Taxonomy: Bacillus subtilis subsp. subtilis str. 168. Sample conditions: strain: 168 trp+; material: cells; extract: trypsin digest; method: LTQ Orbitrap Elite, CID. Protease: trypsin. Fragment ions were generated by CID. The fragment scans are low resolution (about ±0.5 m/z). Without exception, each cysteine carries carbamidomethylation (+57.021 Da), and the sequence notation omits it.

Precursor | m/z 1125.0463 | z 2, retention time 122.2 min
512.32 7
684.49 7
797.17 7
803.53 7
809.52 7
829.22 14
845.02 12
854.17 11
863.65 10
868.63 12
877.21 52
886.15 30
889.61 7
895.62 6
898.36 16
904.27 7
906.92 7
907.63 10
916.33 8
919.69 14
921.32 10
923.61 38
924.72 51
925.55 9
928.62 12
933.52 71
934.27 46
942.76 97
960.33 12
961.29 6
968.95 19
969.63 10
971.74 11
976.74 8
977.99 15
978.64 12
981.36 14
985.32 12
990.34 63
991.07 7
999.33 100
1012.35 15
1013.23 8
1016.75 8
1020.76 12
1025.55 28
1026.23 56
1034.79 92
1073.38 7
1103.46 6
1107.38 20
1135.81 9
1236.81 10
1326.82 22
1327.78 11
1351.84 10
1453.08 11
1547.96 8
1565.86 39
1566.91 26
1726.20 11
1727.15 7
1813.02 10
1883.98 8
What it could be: {"ILIFGHQNPDTDTICSAIAY": 0.99}
Elemental formula: C100H153N25O32S
Bond coverage: 13 of 19
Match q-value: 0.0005
Termini: one end was not made by the enzyme
Stretches of unproven order: I3-Q7, T13-I14
Peak assignments:
512.32 7 n/a
684.49 7 y6
797.17 7 n/a
803.53 7 n/a
809.52 7 b7
829.22 14 n/a
845.02 12 n/a
854.17 11 n/a
863.65 10 b15²⁺
868.63 12 n/a
877.21 52 n/a
886.15 30 n/a
889.61 7 n/a
895.62 6 a8
898.36 16 y8
904.27 7 n/a
906.92 7 b16²⁺
907.63 10 n/a
916.33 8 n/a
919.69 14 n/a
921.32 10 n/a
923.61 38 b8
924.72 51 n/a
925.55 9 n/a
928.62 12 n/a
933.52 71 n/a
934.27 46 n/a
942.76 97 b17²⁺
960.33 12 n/a
961.29 6 n/a
968.95 19 n/a
969.63 10 n/a
971.74 11 n/a
976.74 8 n/a
977.99 15 n/a
978.64 12 n/a
981.36 14 n/a
985.32 12 n/a
990.34 63 n/a
991.07 7 n/a
999.33 100 b18²⁺
1012.35 15 y18²⁺
1013.23 8 n/a
1016.75 8 n/a
1020.76 12 b9
1025.55 28 n/a
1026.23 56 n/a
1034.79 92 b19²⁺
1073.38 7 n/a
1103.46 6 n/a
1107.38 20 n/a
1135.81 9 b10
1236.81 10 b11
1326.82 22 y12
1327.78 11 y12+i
1351.84 10 b12
1453.08 11 n/a
1547.96 8 b14-H2O
1565.86 39 b14
1566.91 26 b14+i
1726.20 11 n/a
1727.15 7 n/a
1813.02 10 b16
1883.98 8 b17